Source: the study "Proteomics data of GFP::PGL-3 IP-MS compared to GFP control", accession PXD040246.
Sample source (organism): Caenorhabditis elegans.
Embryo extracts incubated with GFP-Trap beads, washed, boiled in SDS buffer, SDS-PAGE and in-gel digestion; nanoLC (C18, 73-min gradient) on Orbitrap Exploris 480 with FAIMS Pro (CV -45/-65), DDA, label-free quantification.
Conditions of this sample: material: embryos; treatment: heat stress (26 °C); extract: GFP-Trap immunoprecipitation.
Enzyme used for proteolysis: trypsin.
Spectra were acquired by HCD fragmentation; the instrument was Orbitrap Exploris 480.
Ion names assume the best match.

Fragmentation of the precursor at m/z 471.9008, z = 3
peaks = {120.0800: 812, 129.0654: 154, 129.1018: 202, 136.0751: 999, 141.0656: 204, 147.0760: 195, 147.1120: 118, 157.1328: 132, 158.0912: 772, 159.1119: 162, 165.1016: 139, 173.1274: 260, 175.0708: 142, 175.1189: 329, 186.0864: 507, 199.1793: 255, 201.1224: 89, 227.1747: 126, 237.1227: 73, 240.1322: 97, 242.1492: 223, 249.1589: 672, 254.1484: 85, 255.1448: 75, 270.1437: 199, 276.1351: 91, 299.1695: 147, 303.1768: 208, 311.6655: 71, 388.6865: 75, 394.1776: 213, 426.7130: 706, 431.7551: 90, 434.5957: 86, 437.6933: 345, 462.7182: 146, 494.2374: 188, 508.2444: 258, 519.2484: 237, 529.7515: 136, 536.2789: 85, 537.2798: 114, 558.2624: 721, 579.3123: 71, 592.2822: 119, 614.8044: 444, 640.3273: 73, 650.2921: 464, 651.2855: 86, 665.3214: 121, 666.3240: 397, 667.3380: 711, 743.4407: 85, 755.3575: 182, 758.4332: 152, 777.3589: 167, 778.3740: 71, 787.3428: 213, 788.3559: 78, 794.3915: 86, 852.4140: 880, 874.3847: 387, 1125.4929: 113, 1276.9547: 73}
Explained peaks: y1 +R at 175.1189, y2 +Q at 303.1768, y4 +SE at 519.2484, y5 +M at 650.2921, y6 +H at 787.3428, y6++ at 394.1776, y7 +S at 874.3847, y7++ at 437.6933, y8++ +L at 494.2374, y9++ +A at 529.7515, y10++ +G at 558.2624, y11++ +I at 614.8044, b2 +NA at 186.0864, b3 +I at 299.1695, a2 at 158.0912, internal-AIG at 242.1492
Possible peptides:
- NAIGALSHMSEQR	confident, 99%
PTMs: none
Calculated monoisotopic mass: 1412.6830 Da
Error: -1.7 ppm
Bond coverage: 10 of 12
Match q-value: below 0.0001
Species: Caenorhabditis elegans
Neutral mass: 1412.681 Da
Order not shown by the fragments: N1-A2, S10-E11